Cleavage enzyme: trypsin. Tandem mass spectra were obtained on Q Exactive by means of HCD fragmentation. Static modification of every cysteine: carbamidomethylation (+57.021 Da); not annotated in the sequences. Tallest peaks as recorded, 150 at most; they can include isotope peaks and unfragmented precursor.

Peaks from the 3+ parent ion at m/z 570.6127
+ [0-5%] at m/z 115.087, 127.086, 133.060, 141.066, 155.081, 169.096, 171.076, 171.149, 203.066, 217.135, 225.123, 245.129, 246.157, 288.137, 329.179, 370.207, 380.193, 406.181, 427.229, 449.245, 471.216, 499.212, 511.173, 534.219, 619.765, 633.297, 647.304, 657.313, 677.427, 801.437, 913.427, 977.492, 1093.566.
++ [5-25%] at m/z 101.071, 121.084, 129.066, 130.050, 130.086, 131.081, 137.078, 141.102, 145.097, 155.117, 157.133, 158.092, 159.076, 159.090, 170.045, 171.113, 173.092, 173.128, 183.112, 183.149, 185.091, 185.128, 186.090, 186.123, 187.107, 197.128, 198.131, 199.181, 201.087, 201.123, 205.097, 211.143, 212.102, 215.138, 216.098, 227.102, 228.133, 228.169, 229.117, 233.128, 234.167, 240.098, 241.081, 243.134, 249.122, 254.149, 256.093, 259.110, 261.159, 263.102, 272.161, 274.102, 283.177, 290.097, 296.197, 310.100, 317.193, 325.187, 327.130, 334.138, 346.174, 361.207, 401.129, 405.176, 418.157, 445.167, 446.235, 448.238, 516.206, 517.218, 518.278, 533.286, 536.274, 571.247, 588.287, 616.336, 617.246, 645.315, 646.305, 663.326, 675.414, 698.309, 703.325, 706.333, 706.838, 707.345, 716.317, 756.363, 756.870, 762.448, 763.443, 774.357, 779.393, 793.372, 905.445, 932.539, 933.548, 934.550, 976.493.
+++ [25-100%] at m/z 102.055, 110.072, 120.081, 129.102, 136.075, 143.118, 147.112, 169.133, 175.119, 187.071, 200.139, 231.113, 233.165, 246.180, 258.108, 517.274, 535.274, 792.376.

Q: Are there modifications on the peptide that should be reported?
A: No modification to report.

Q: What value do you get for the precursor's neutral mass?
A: Subtract 1.00728 from the m/z and multiply the result by 3: 1708.816 Da.

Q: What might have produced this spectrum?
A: EFGEAVTALEQSSDVK
Posterior probability: 99%

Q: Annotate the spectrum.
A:
- 101.071: immonium Q
- 102.055: a1
- 120.081: immonium F
- 121.084: immonium F iso1
- 129.102: y1-H2O
- 130.086: y1-NH3
- 147.112: y1
- 228.169: y2-H2O
- 240.098: int(GEA-H2O)
- 246.180: y2
- 249.122: a2
- 254.149: int(AVT-H2O)
- 258.108: int(GEA)
- 272.161: int(AVT)
- 290.097: int(SSD)
- 334.138: b3
- 361.207: y3
- 405.176: int(FGEA)
- 406.181: int(FGEA) iso1
- 418.157: int(QSSD)
- 445.167: b4-H2O
- 448.238: y4
- 449.245: y4 iso1
- 516.206: b5-H2O
- 534.219: b5
- 535.274: y5
- 536.274: y5 iso1
- 645.315: y6-H2O
- 646.305: y6-NH3
- 647.304: y6-NH3 iso1
- 663.326: y6
- 716.317: b7-H2O
- 774.357: y7-H2O
- 792.376: y7
- 793.372: y7 iso1
- 905.445: y8
- 976.493: y9
- 977.492: y9 iso1

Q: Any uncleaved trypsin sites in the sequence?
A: There are none.